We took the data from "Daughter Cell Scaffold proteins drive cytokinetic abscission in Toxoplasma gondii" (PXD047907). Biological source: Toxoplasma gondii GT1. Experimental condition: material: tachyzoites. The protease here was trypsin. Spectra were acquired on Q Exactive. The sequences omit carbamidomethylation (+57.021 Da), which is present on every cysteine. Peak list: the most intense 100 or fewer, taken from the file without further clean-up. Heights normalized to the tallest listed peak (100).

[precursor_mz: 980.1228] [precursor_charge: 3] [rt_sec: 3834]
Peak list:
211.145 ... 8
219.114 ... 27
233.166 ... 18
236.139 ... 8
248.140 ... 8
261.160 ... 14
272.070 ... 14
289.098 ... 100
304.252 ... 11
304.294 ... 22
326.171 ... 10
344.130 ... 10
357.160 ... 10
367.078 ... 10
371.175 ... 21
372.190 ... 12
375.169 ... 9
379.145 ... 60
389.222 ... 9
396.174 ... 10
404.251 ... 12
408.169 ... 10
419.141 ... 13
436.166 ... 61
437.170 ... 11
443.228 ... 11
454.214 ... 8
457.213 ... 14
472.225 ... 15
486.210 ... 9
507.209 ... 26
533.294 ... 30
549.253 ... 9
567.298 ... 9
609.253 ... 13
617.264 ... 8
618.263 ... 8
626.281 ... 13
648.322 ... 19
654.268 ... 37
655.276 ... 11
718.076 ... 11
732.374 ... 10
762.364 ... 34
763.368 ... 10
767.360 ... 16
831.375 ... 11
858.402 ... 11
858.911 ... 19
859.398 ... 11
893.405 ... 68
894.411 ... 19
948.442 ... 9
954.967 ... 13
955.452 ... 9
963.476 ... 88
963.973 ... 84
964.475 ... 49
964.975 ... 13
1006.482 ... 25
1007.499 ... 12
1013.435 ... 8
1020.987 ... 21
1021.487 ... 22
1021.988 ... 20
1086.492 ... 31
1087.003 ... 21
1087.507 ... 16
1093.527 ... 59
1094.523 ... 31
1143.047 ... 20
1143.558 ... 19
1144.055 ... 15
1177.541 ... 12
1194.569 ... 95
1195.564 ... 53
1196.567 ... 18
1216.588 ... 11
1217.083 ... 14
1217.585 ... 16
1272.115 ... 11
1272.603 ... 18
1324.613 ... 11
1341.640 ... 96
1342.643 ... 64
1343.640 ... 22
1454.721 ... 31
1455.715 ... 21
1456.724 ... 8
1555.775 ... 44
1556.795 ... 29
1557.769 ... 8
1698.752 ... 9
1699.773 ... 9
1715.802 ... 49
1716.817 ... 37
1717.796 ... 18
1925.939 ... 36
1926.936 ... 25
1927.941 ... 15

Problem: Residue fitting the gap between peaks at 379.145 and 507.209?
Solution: The step is 128.064; glutamine (Q) has residue mass 128.059 and matches it.

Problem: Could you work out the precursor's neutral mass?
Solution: It is 2937.347 Da, since (m/z − 1.00728) × 3 gives that value.

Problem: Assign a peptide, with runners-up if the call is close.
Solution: AFCQFIMDPICTLFTSIMNDEKEK [secure, 99%]

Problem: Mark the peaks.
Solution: 211.15: int PI | 219.11: b2 | 233.17: int FI-CO | 261.16: int FI | 289.10: int CQ | 326.17: int DPI | 344.13: int MDP | 357.16: int ICT-H2O | 371.18: int PIC | 375.17: int ICT | 379.15: b3 | 389.22: int QFI | 404.25: y3 | 436.17: int FCQ | 437.17: int FCQ isotope | 457.21: int IMDP | 472.23: int PICT | 507.21: b4 | 533.29: y4 | 549.25: int CQFI | 626.28: a5 | 648.32: y5 | 654.27: b5 | 655.28: b5 isotope | 732.37: int PICTLF | 762.36: y6 | 763.37: y6 isotope | 767.36: b6 | 858.40: y14++ | 858.91: y14++ isotope | 893.41: y7 | 894.41: y7 isotope | 954.97: y16-NH3++ | 963.48: y16++ | 963.97: y16++ isotope | 964.48: y16++ 2nd isotope | 964.98: y16++ 3rd isotope | 1006.48: y8 | 1013.44: b8 | 1020.99: y17++ | 1021.49: y17++ isotope | 1021.99: y17++ 2nd isotope | 1093.53: y9 | 1094.52: y9 isotope | 1143.05: y19++ | 1143.56: y19++ isotope | 1144.06: y19++ 2nd isotope | 1177.54: y10-NH3 | 1194.57: y10 | 1195.56: y10 isotope | 1196.57: y10 2nd isotope | 1216.59: y20++ | 1217.08: y20++ isotope | 1217.59: y20++ 2nd isotope | 1272.12: y21-NH3++ | 1324.61: y11-NH3 | 1341.64: y11 | 1342.64: y11 isotope | 1343.64: y11 2nd isotope | 1454.72: y12 | 1455.72: y12 isotope | 1456.72: y12 2nd isotope | 1555.78: y13 | 1715.80: y14 | 1716.82: y14 isotope | 1925.94: y16 | 1926.94: y16 isotope | 1927.94: y16 2nd isotope